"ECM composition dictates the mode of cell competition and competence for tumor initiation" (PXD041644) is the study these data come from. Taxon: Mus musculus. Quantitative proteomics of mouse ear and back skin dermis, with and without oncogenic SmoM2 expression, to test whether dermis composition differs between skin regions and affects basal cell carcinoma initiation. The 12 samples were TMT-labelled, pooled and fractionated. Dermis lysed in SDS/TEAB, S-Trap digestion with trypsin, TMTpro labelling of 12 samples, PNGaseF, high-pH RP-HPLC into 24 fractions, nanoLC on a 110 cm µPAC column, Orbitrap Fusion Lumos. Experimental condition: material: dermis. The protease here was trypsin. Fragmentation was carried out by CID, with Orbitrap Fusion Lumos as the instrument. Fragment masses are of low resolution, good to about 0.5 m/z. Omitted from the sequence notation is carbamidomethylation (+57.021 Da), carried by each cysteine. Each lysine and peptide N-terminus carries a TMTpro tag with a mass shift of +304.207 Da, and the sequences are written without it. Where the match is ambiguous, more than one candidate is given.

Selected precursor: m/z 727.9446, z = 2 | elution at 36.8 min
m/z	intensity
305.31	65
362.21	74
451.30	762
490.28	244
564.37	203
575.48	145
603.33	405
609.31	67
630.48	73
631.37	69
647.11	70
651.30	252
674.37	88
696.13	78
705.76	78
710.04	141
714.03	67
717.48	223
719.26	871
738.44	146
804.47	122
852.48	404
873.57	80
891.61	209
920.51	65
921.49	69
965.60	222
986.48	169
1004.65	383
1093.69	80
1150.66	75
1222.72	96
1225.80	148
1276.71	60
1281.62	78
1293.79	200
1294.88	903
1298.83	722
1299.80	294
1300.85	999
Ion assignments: 362.21 (b1+), 451.30 (y1+), 490.28 (b2+), 564.37 (y2+), 575.48 (a3+), 603.33 (b3+), 651.30 (y3+), 717.48 (b4+), 719.26 (parent-H2O++), 738.44 (y4+), 804.47 (b5+), 852.48 (y5+), 873.57 (b6-H2O+), 891.61 (b6+), 965.60 (y6+), 986.48 (b7-H2O+), 1004.65 (b7+), 1093.69 (y7+)
Hits: {"GQINSSIK": "99%"}
Formula: C51[13C]14H113N13[15N]4O19; Theoretical neutral mass: 1453.8750 Da; Explained intensity: 53%; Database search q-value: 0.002; Organism: Mus musculus; Measured neutral mass: 1453.875 Da; Order taken from the database: none